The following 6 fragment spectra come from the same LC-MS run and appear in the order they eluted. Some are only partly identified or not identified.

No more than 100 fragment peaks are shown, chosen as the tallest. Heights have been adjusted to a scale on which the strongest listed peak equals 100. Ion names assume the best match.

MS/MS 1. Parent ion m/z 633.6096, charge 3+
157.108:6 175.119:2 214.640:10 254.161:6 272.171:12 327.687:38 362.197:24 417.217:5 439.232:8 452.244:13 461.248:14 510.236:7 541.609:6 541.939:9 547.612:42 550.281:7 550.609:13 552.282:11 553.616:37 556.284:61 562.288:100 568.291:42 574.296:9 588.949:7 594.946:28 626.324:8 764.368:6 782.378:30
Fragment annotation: y_1+ +R (175.119); y_2+ +P (272.171); y_3++ +R (214.640); y_5++ +PE (327.687); y_8++ +PTS(ph) (510.236); b_2+ +RP (254.161); b_6+ (626.324); y_1-H2O+ (157.108); y_6-H3PO4++ (362.197); y_8-H3PO4++ (461.248); b_8-H3PO4+ (782.378)
Call: RPAEATSS(ph)PTS(ph)PERPR [90%] / RPAEATS(ph)SPTS(ph)PERPR [5%]
The peaks do not settle the modification site.
Bond coverage: 7 of 15; Order not fixed by the main ion series: R1-P2, A3-T6, S7-S8, P9-S11, P12-E13

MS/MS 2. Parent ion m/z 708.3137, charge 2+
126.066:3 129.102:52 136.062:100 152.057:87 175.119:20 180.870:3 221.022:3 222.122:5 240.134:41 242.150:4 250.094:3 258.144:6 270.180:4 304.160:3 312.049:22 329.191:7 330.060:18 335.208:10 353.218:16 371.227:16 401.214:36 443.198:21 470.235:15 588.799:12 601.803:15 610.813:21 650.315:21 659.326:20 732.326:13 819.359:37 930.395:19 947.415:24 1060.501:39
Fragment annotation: y_1+ +R (175.119); y_2+ +E (304.160); y_3+ +P (401.214); b_2+ +EK (258.144); b_3+ +L (371.227); y_4-H3PO4+ (470.235); y_6-H3PO4+ (732.326); y_7-H3PO4+ (819.359); y_8-H3PO4+ (947.415); y_9-H3PO4+ (1060.501); b_2-H2O+ (240.134); b_3-H2O+ (353.218); precursor-H3PO4++ (659.326)
Call: EKLQSFDS(ph)PER [99%]
Bond coverage: 5 of 10; Order not fixed by the main ion series: E1-K2, Q4-S8

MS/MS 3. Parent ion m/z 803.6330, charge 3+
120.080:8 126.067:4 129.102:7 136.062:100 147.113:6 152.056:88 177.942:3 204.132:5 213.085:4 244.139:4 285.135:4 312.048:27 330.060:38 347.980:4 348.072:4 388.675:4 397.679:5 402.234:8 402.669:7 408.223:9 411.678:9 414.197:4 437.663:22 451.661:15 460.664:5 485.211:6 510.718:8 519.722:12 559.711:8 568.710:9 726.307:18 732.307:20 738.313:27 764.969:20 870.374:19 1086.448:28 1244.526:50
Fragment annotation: y_1+ +K (147.113); y_4+ +GGF (408.223); y_8+ (870.374); y_10+ +SE (1086.448); y_12+ +SA (1244.526); b_2+ +RS (244.139); y_1-H2O+ (129.102); b_8-H3PO4++ (460.664); F immonium (120.080)
Call: RSS(ph)TSS(ph)DHFSASEC(cam)SSQGGFK [20%] / RSS(ph)TS(ph)SDHFSASEC(cam)SSQGGFK [15%] / RSSTS(ph)S(ph)DHFSASEC(cam)SSQGGFK [10%] / RSST(ph)SS(ph)DHFSASEC(cam)SSQGGFK [10%]
The peaks do not settle the modification site.

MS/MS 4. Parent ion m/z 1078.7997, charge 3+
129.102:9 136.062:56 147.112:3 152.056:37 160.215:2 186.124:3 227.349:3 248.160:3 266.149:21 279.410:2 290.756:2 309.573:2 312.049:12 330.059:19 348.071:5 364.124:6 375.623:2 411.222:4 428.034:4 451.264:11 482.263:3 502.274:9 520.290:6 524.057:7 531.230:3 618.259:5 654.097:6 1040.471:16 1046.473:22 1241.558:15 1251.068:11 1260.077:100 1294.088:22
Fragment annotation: y_1+ +K (147.112); y_2+ +T (248.160); y_3+ +Y (411.222); y_4+ +A (482.263); y_13+ (1241.558); y_21++ (1040.471); y_26++ (1260.077); b_3+ +S(ph)PV (364.124); y_1-H2O+ (129.102); y_26-H2O++ (1251.068); b_3-H3PO4+ (266.149); b_5-H3PO4+ (451.264); b_5-H2O+ (531.230); b_6-H3PO4+ (618.259); internal GK (186.124)
Call: S(ph)PVGKS(ph)PPSTGSTYGSSQKEESAASGGAAYTK [75%]

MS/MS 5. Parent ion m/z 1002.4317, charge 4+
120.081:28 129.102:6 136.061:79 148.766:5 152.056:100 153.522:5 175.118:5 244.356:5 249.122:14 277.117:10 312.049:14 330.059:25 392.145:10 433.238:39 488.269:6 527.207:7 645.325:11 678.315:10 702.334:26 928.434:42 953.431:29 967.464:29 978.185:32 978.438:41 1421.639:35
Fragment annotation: y_4+ (433.238); y_6+ +PD (645.325); y_7+ +G (702.334); y_9+ +PE (928.434); b_2+ +FE (277.117); b_3+ +D (392.145); b_7+ (953.431); b_12+ (1421.639); y_1-H2O+ (129.102); y_19-H3PO4++ (967.464); a_2+ (249.122); internal PPHR (488.269); F immonium (120.081)
Call: FEDYLREPAQGDLGC(cam)GS(ph)PPHRPPAPSS(ph)PEGPDTGQK [75%] / FEDYLREPAQGDLGC(cam)GS(ph)PPHRPPAPS(ph)SPEGPDTGQK [15%]
The peaks do not settle the modification site.

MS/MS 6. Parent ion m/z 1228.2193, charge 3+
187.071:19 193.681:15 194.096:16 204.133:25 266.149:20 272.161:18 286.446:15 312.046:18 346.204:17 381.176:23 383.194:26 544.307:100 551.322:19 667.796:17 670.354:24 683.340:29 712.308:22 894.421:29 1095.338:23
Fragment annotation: y_2+ +GK (204.133); y_4+ +AA (346.204); y_6+ +PT (544.307); b_2+ +EG (187.071); y_8-H3PO4+ (670.354); b_4-H2O+ (383.194); b_19-H2O++ (894.421); a_3+ (272.161); internal PPA (266.149); internal PPAD (381.176)
Call: EGITGPPADSSKPIGPDDAIDALSSDFTC(cam)GS(ph)PTAAGK [45%]

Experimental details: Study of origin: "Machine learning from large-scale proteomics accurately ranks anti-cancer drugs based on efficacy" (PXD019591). The sample was prepared from Homo sapiens. Sample details: material: cancer cell line. Cleaved with trypsin. Spectra were acquired on Q Exactive Plus.